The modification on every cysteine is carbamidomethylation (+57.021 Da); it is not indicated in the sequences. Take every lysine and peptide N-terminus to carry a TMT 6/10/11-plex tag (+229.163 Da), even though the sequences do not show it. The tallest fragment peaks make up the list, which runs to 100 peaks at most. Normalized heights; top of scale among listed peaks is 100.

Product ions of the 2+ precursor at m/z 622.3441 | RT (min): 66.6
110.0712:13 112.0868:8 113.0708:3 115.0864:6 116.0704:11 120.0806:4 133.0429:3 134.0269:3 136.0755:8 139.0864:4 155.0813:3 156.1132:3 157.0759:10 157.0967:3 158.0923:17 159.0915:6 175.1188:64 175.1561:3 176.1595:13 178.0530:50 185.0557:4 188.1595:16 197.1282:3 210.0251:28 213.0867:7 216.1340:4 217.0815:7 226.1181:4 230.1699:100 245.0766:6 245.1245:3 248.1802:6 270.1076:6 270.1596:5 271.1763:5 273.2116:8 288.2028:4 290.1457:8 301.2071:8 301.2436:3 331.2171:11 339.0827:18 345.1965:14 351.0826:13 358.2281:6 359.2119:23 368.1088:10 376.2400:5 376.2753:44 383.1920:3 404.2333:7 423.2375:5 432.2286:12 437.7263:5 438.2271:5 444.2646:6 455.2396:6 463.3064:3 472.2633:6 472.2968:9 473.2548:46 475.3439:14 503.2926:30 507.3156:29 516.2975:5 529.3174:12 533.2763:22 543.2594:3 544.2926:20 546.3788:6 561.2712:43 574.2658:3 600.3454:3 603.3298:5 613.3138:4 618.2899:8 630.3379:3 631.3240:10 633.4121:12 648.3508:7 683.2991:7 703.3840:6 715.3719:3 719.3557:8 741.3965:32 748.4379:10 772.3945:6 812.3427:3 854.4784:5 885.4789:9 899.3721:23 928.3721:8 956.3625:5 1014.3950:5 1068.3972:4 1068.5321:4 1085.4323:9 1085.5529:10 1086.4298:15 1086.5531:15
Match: ELGPDLQSR
Reliability: 0.99
Chemical formula: C50[13C]4H91N14[15N]O18
Mass error: -2.8 ppm
Explained intensity: 29%
Cleavages seen: 6 of 8
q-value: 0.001
Protein match: Microtubule cross-linking factor 1 (MTCL1, Q9Y4B5)
Residues: 931-939
Order taken from the database: P4-D5, Q7-S8
Peaks accounted for: y1 at 175.12 | y4 at 503.29 | y6 at 715.37 | y7 at 772.39 | y8 at 885.48 | b1 at 359.21 | b2 at 472.30 | b3 at 529.32 | b5 at 741.40 | b6 at 854.48 | y1-17 at 158.09 | y2-17 at 245.12 | a1 at 331.22 | imm(R-17) at 112.09 | whole tag at 230.17

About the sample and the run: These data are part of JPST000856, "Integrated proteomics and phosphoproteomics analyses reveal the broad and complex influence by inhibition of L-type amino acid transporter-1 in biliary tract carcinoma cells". The sample was prepared from Homo sapiens. Sample details: strain: KKU-100; material: biliary tract cancer cells; extract: whole proteome. Peptides were produced with trypsin as the protease. Analysis was carried out on Q Exactive.